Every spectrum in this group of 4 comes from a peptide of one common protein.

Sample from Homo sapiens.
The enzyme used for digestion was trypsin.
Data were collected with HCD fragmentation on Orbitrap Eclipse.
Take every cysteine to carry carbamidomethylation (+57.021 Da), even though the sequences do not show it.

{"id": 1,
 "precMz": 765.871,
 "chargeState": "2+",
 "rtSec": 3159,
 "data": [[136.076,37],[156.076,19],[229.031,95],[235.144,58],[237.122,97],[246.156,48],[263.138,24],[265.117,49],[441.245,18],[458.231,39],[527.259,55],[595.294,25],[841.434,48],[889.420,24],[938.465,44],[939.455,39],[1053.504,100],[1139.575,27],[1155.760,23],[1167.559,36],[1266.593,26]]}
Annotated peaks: {"y9": 1053.504, "a2": 237.122, "int. YV-28": 235.144, "y9^2+": 527.259, "b2": 265.117, "y2": 246.156, "y7": 841.434, "y8-18": 938.465, "y4": 458.231, "immonium Y": 136.076, "y10": 1167.559, "y5": 595.294, "int. YV": 263.138}
Potential peptides:
  TYVNPDFVHPDAR	99%

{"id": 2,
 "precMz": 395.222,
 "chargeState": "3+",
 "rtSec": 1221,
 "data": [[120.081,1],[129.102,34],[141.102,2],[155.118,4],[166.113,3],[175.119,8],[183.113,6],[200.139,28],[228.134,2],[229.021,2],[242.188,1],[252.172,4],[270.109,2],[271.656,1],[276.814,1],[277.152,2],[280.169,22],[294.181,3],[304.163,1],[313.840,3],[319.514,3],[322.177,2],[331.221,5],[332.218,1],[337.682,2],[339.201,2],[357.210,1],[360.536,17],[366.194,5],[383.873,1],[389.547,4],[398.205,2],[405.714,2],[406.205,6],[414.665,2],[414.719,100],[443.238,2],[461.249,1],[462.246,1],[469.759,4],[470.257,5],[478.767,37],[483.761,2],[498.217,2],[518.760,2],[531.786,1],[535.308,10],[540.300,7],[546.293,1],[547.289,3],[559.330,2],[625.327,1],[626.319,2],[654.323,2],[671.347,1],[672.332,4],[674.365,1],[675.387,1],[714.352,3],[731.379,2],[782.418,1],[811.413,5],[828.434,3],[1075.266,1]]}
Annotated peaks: {"y7^2+": 414.719, "y8^2+": 478.767, "a2": 200.139, "y4^2+": 280.169, "y9^2+": 535.308, "y1": 175.119, "y7-17^2+": 406.205, "y8-17^2+": 470.257, "y6^2+": 366.194, "y2": 331.221, "y7-17": 811.413, "parent-17^3+": 389.547, "y8-18^2+": 469.759, "y7": 828.434, "y8^3+": 319.514, "y6-17": 714.352, "y2^2+": 166.113, "int. PGD": 270.109, "int. PGDVER": 654.323, "b2": 228.134, "y5^2+": 337.682, "y4": 559.330, "y6": 731.379, "int. KPGD": 398.205, "y3-17": 443.238, "y7-18^2+": 405.714, "int. PGDVE": 498.217, "b3-17": 339.201, "b6-18^2+": 304.163, "y7^3+": 276.814, "int. LK": 242.188, "b6": 625.327, "y4-17^2+": 271.656, "y9^3+": 357.210}
Potential peptides:
  NLKPGDVERR	99%

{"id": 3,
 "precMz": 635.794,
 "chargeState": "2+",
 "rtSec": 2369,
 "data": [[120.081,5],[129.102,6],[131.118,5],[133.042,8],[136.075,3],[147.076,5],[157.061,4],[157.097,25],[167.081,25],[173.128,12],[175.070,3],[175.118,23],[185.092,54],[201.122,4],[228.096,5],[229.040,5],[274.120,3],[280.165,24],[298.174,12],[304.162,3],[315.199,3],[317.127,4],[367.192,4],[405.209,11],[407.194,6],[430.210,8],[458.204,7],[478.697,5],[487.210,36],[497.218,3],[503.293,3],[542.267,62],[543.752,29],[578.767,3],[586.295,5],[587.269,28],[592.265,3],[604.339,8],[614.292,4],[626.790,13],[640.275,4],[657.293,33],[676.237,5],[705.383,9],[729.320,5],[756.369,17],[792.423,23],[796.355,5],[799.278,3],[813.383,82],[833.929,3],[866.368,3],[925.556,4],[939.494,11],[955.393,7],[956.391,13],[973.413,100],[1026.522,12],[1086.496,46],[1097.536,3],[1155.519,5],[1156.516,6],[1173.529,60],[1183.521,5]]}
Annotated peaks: {"y8": 973.413, "y7": 813.383, "y4": 542.267, "y10": 1173.529, "b2": 185.092, "y9": 1086.496, "y8^2+": 487.210, "y5": 657.293, "y9^2+": 543.752, "y10^2+": 587.269, "a2": 157.097, "b2-18": 167.081, "b3-18": 280.165, "y1": 175.118, "y6": 756.369, "y8-17": 956.391, "parent-18^2+": 626.790, "int. SL-28": 173.128, "b3": 298.174, "y3": 405.209, "immonium C(cam)": 133.042, "a4": 430.210, "y8-18": 955.393, "b4": 458.204, "y7^2+": 407.194, "y10-18 M+1": 1156.516, "y8-17^2+": 478.697, "y10-18": 1155.519, "b7": 729.320, "y7-17": 796.355, "int. SL": 201.122, "b6": 614.292, "int. CGV": 317.127, "int. LC": 274.120, "y2": 304.162, "b5-18": 497.218}
Potential peptides:
  PSLCGVDHTER	99%

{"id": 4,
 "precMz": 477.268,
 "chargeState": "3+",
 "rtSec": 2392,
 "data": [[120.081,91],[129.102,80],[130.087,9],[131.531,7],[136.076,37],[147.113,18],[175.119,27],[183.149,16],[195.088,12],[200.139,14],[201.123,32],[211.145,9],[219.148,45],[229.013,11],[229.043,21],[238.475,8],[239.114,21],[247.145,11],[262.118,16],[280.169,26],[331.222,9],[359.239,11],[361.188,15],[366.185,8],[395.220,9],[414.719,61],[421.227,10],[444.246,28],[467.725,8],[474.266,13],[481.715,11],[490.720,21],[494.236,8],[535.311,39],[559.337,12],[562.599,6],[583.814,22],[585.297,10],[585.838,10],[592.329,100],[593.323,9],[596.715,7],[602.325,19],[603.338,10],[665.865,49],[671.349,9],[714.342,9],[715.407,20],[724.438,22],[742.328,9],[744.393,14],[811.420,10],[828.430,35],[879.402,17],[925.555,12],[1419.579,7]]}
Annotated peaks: {"y10^2+": 592.329, "immonium F": 120.081, "y7^2+": 414.719, "y11^2+": 665.865, "a2": 219.148, "y9^2+": 535.311, "y7": 828.430, "y11^3+": 444.246, "y1": 175.119, "y4^2+": 280.169, "y10-17^2+": 583.814, "int. FN": 262.118, "b3": 361.188, "b4": 474.266, "y4": 559.337, "b2": 247.145, "y2": 331.222}
Potential peptides:
  VFNLKPGDVERR	99%

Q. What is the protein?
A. Protein kinase C gamma type (PRKCG, P05129).

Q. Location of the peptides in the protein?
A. PSLCGVDHTER (147-157), VFNLKPGDVERR (228-239), NLKPGDVERR (230-239), TYVNPDFVHPDAR (674-686).

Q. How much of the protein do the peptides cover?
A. 5% coverage, from 36 of 697 residues.